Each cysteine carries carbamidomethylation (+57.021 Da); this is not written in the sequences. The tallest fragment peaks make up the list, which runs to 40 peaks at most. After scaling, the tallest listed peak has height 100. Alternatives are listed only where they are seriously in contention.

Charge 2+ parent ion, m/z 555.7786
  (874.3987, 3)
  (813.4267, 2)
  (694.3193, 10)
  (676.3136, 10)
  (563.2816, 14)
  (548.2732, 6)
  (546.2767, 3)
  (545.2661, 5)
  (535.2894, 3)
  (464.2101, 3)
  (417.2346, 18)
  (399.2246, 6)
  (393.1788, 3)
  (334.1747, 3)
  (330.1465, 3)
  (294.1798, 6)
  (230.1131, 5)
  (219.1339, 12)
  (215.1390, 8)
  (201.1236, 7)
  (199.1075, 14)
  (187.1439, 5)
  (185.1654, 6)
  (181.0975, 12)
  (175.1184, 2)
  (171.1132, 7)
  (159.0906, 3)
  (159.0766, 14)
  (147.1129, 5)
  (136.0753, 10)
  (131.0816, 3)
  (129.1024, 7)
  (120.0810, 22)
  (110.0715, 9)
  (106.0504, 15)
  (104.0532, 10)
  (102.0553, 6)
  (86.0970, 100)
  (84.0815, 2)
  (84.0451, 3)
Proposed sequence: TGASFVMPTLS
Est. probability: 99%
Modified residues: none | Calculated mass: 1109.5427 Da | Cleavages seen: 7 of 10
Peaks accounted for:
  86.0970 Imm-L/I
  104.0532 Imm-M
  106.0504 y1
  120.0810 Imm-F
  131.0816 a2
  159.0766 b2
  171.1132 internal PT-CO
  181.0975 internal PT-H2O
  187.1439 internal TL-CO
  199.1075 internal PT
  201.1236 y2-H2O
  215.1390 internal TL
  219.1339 y2
  230.1131 b3
  330.1465 internal MPT
  334.1747 internal SFV
  399.2246 y4-H2O
  417.2346 y4
  464.2101 b5
  535.2894 a6
  545.2661 b6-H2O
  548.2732 y5
  563.2816 b6
  676.3136 b7-H2O
  694.3193 b7

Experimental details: Derived from Methylocystis hydrogenophila. The sample: strain: SC2; material: cells. Protein cleavage by trypsin. Instrument for these spectra: Q Exactive.